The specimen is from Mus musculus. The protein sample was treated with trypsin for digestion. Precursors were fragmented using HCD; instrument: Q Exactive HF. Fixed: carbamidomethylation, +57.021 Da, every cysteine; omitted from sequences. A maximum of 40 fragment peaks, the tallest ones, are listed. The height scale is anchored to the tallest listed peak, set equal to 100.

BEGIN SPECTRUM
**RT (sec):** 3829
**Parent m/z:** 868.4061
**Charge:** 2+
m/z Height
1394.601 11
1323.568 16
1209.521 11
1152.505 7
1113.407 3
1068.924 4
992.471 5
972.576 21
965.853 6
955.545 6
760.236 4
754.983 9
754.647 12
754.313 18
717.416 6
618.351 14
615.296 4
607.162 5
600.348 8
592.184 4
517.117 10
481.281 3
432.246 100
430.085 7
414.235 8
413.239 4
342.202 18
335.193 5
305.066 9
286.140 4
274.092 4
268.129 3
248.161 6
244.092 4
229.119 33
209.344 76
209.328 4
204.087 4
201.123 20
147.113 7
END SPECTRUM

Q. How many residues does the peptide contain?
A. A total of 16 residues.

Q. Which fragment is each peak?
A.
147.113,y1
248.161,y2
335.193,y3
432.246,y4
618.351,y6
717.416,y7
992.471,y9
1152.505,y10
1209.521,y11
1323.568,y12
1394.601,y13
229.119,b2
342.202,b3
413.239,b4
414.235,y4-18
201.123,a2
268.129,internal PST-18
286.140,internal PST

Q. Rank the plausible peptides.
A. DLLANGCCDVSVPSTK
Chance of being right: 0.99
Next best: none

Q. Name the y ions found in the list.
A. y1, y2, y3, y4, y6, y7, y9, y10, y11, y12 and y13.

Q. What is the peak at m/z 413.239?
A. The peak at m/z 413.239 is b4: the first 4 residues (DLLA), charge 1+.

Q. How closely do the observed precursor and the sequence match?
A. The mass error is +3.4 ppm, as the calculated m/z is 868.4031.